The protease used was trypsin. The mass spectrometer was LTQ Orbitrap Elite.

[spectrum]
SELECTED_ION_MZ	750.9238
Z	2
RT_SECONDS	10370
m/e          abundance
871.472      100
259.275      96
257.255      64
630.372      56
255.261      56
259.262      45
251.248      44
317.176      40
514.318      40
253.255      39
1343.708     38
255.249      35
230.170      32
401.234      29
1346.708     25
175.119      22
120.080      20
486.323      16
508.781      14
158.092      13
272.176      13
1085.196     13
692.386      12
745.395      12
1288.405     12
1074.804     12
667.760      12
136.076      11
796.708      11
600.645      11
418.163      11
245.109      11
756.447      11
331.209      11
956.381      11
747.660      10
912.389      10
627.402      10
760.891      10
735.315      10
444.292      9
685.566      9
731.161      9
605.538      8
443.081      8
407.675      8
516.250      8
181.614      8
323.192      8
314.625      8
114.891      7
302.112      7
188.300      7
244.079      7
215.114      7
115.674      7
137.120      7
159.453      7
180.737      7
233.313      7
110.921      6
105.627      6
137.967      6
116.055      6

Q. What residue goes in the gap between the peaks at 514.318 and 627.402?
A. Observed 113.084, residue mass 113.084, matched to leucine or isoleucine (L/I).

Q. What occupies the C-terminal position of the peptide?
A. R, arginine.

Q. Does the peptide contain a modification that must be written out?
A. Yes (a TMT 6/10/11-plex tag on the N-terminus).

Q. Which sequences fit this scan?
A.
1. (tmt)-GNILEDWLVGR (confidence 99%)

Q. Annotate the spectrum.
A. y1 +R (175.119), y3 +VG (331.209), y4 +L (444.292), y5 +W (630.372), y6 +D (745.395), b2 +(tmt)-GN (401.234), b3 +I (514.318), b4 +L (627.402), b5 +E (756.447), b6 +D (871.472), y1-NH3 (158.092), y2-NH3 (215.114), a3 (486.323), tag ion (230.170)

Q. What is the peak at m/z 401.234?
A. Ion: b2. m/z: 401.234. Corresponds to the first 2 residues (GN), charge 1+.